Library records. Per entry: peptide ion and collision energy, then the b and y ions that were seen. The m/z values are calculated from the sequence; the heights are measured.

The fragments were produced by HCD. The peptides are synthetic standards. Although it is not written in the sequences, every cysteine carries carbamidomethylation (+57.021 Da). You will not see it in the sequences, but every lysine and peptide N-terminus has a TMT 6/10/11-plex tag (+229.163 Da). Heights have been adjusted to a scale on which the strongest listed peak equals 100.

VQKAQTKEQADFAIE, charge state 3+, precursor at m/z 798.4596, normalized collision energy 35
148.060 38 y_1
261.145 54 y_2
329.239 31 b_1
407.781 15 b_3^2
443.300 15 b_4^2
457.297 15 b_2
507.329 23 b_5^2
557.853 8 b_6^2
736.482 15 b_7^2
801.003 23 b_8^2
865.032 15 b_9^2
900.551 15 b_10^2
958.064 100 b_11^2
1031.599 38 b_12^2
1067.117 54 b_13^2

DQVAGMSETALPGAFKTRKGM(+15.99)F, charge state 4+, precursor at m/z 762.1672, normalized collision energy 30
473.256 3 b_2
572.001 32 y_11^3
572.324 29 b_3
609.695 6 y_12^3
633.374 3 y_13^3
643.361 13 b_4
667.057 3 y_14^3
700.383 23 b_5
739.082 3 y_16^3
808.971 3 y_10^2
831.423 23 b_6
857.497 100 y_11^2
914.039 13 y_12^2
918.455 3 b_7
949.558 10 y_13^2
1000.082 10 y_14^2
1047.498 3 b_8
1219.583 10 b_10
1332.667 3 b_11

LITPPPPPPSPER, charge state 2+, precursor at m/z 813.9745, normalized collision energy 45
175.119 20 y_1
341.680 7 y_6^2
343.254 100 b_1
390.206 4 y_7^2
401.214 7 y_3
438.732 2 y_8^2
456.338 36 b_2
488.246 2 y_4
557.386 34 b_3
585.299 9 y_5
586.309 2 y_11^2
654.439 1 b_4
682.352 15 y_6
779.405 18 y_7
876.457 21 y_8
973.510 12 y_9
1070.563 12 y_10
1171.611 2 y_11
1284.695 2 y_12

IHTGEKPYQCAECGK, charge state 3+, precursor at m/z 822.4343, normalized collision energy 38
343.254 100 b_1
376.276 28 y_1
433.297 44 y_2
480.313 52 b_2
562.845 51 b_6^2
581.361 16 b_3
593.328 58 y_3
611.371 5 b_7^2
638.382 11 b_4
671.310 5 y_9^2
692.903 17 b_8^2
722.370 33 y_4
756.932 19 b_9^2
767.425 36 b_5
793.408 32 y_5
836.948 6 b_10^2
849.939 19 y_10^2
872.466 9 b_11^2
914.460 6 y_11^2
936.988 11 b_12^2
942.971 27 y_12^2
953.438 38 y_6
993.495 26 y_13^2
1062.024 30 y_14^2
1081.497 11 y_7
1124.683 10 b_6
1341.613 42 y_9

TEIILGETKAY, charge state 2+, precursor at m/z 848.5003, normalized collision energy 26
331.218 13 b_1
460.260 36 b_2
573.345 39 b_3
610.376 9 y_3
686.429 57 b_4
711.424 27 y_4
722.445 82 b_9^2
757.963 100 b_10^2
799.513 70 b_5
840.466 12 y_5
856.534 15 b_6
897.488 86 y_6
985.577 28 b_7
1010.572 72 y_7
1086.624 7 b_8
1123.656 49 y_8
1236.740 34 y_9
1365.783 25 y_10

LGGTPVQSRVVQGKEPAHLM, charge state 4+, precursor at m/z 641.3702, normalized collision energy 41
150.058 14 y_1
263.142 17 y_2
343.254 25 b_1
352.202 3 y_7^3
400.201 12 y_3
400.276 11 b_2
457.297 18 b_3
479.941 8 y_11^3
558.345 71 b_4
563.333 14 b_9^2
612.867 6 b_10^2
622.716 17 b_14^3
655.398 3 b_5
662.401 8 b_11^2
665.730 75 b_15^3
698.081 42 b_16^3
721.760 100 b_17^3
726.430 8 b_12^2
754.466 15 b_6
754.941 5 b_13^2
767.446 9 b_18^3
882.525 6 b_7
969.557 6 b_8
1003.064 5 y_16^2

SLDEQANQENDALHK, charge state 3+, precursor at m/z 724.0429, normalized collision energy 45
257.171 29 y_2^2
313.713 2 y_3^2
317.202 29 b_1
376.276 76 y_1
430.286 24 b_2
513.335 46 y_2
545.313 100 b_3
626.419 8 y_3
674.356 40 b_4
697.456 5 y_4
802.414 26 b_5
812.483 1 y_5
873.452 9 b_6
926.526 1 y_6
987.494 5 b_7

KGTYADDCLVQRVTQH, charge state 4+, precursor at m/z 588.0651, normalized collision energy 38
156.077 100 y_1
284.135 1 y_2
294.218 2 b_1^2
322.728 2 b_2^2
373.252 12 b_3^2
384.709 1 y_6^2
385.183 4 y_3
434.243 2 y_7^2
454.784 20 b_4^2
484.251 1 y_4
490.302 18 b_5^2
547.816 46 b_6^2
570.801 1 y_9^2
587.428 4 b_1
605.329 90 b_7^2
622.670 27 b_12^3
640.353 18 y_5
655.692 7 b_13^3
685.345 44 b_8^2
689.375 18 b_14^3
732.061 18 b_15^3
741.887 15 b_9^2
768.411 15 y_6
791.421 7 b_10^2
855.450 3 b_11^2
867.480 14 y_7
933.501 2 b_12^2
980.564 3 y_8
983.035 2 b_13^2
1033.559 2 b_14^2
1140.594 1 y_9
1209.652 2 b_7
1369.682 1 b_8

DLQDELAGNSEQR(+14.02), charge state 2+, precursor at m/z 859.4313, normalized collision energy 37
189.135 49 y_1
317.193 65 y_2
345.197 100 b_1
446.236 3 y_3
458.281 32 b_2
533.268 6 y_4
586.340 25 b_3
647.311 3 y_5
701.367 57 b_4
704.332 13 y_6
775.369 15 y_7
830.409 43 b_5
888.453 13 y_8
943.493 24 b_6
1014.531 15 b_7
1017.496 24 y_9
1071.552 6 b_8
1132.523 9 y_10
1185.595 5 b_9
1260.582 7 y_11
1272.627 2 b_10
1373.666 14 y_12
1401.670 4 b_11
1529.728 2 b_12

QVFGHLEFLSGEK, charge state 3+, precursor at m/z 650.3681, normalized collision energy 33
120.081 3 immonium F
358.229 3 b_1
376.276 14 y_1
399.727 88 b_5^2
456.269 30 b_6^2
457.297 6 b_2
505.318 6 y_2
520.790 100 b_7^2
562.340 30 y_3
594.324 41 b_8^2
604.366 7 b_3
649.372 68 y_4
661.387 41 b_4
694.382 3 b_10^2
762.456 29 y_5
798.446 18 b_5
909.524 25 y_6
911.530 2 b_6
1038.567 16 y_7
1040.573 2 b_7
1151.651 4 y_8

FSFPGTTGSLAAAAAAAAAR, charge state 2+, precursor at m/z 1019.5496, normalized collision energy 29
175.119 13 y_1
246.156 2 y_2
317.193 3 y_3
377.239 35 b_1
388.230 4 y_4
459.267 4 y_5
464.271 49 b_2
530.305 5 y_6
601.342 5 y_7
611.339 95 b_3
672.379 6 y_8
708.392 3 b_4
714.384 11 y_17^2
743.416 8 y_9
765.413 5 b_5
787.918 4 y_18^2
814.453 9 y_10
866.461 9 b_6
927.537 5 y_11
967.509 7 b_7
1014.569 5 y_12
1024.530 2 b_8
1071.591 15 y_13
1111.562 4 b_9
1172.638 13 y_14
1224.646 5 b_10
1273.686 5 y_15
1295.683 5 b_11
1330.707 9 y_16
1366.720 4 b_12
1427.760 100 y_17
1437.758 4 b_13
1508.795 3 b_14
1574.828 13 y_18
1579.832 3 b_15
1650.869 2 b_16
1661.861 20 y_19
1721.906 2 b_17
1792.943 1 b_18
1863.980 3 b_19

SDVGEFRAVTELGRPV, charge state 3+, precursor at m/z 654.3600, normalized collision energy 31
215.139 21 y_2
317.202 1 b_1
371.240 1 y_3
428.262 4 y_4
432.229 27 b_2
510.769 13 b_7^2
531.298 3 b_3
541.346 11 y_5
546.288 2 b_8^2
588.319 3 b_4
595.822 2 b_9^2
622.859 100 y_11^2
646.346 2 b_10^2
670.388 3 y_6
710.867 17 b_11^2
715.891 3 y_13^2
717.362 43 b_5
765.425 27 y_14^2
767.409 4 b_12^2
771.436 8 y_7
795.920 3 b_13^2
822.939 1 y_15^2
864.430 1 b_6
870.504 3 y_8
941.541 5 y_9